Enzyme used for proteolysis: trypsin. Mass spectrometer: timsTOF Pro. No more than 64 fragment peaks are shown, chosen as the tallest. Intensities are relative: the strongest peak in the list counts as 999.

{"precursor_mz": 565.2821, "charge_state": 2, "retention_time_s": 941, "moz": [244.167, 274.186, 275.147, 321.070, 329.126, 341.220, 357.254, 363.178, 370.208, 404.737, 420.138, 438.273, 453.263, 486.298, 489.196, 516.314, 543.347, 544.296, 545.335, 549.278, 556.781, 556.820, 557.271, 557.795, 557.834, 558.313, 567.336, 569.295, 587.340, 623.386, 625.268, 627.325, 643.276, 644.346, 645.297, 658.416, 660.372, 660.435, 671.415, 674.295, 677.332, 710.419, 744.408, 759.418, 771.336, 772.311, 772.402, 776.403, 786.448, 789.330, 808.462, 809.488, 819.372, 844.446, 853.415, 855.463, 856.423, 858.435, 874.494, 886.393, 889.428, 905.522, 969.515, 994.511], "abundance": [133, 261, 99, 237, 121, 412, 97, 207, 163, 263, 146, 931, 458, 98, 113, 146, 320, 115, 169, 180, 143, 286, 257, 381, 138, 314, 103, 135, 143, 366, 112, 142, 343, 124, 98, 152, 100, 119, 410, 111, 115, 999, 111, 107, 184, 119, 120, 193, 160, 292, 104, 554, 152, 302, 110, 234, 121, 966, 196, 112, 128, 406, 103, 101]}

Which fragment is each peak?
244.167 -> y_2 +PK, 341.220 -> y_3 +P, 438.273 -> y_4 +P, 623.386 -> y_6 +GK, 710.419 -> y_7 +S, 809.488 -> y_8 +V, 969.515 -> y_9 +C[Carbamidomethyl], 321.070 -> b_2 +C[Carbamidomethyl]C[Carbamidomethyl], 420.138 -> b_3 +V, 789.330 -> b_7, 886.393 -> b_8 +P, 771.336 -> b_7-18, 772.311 -> b_7-17, 370.208 -> internal-SGKP

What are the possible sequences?
C[Carbamidomethyl]C[Carbamidomethyl]VSGKPPPK
Reliability: 99%

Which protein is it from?
non-specific serine/threonine protein kinase (BJG266_LOCUS27653, A0A815TFI9, Adineta steineri), residues 4265 to 4274 (other genes whose proteins hold it: 12).

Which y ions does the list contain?
y2, y3, y4, y6, y7, y8 and y9.

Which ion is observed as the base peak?
The ion at m/z 710.419 is y_7, corresponding to the last 7 residues (SGKPPPK), charge 1+.

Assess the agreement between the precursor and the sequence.
The theoretical m/z is 565.2783, which gives an error of +6.8 ppm.